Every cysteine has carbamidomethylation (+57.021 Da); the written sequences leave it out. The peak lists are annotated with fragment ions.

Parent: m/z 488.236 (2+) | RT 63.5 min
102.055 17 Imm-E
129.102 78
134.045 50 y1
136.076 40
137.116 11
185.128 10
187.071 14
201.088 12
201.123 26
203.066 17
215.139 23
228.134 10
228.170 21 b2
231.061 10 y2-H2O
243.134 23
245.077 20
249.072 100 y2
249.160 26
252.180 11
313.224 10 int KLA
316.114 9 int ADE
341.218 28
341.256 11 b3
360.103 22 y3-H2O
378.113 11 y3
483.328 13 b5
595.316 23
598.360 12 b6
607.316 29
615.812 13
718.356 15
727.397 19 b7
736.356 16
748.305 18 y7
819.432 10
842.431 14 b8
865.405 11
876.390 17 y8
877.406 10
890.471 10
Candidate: VKLAADEDD (prob. 99%)
Elemental formula: C40H66N10O18
Monoisotopic mass: 974.4557 Da
Protein's organism: Homo sapiens
Precursor neutral mass: 974.457 Da
Order taken from the database: none

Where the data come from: Origin (species): Homo sapiens. Recorded for this sample: material: FFPE prostate tissue; extract: whole cell protein extract; method: super-SILAC spike-in, SAX fractionation, Q Exactive. Ions fragmented via HCD.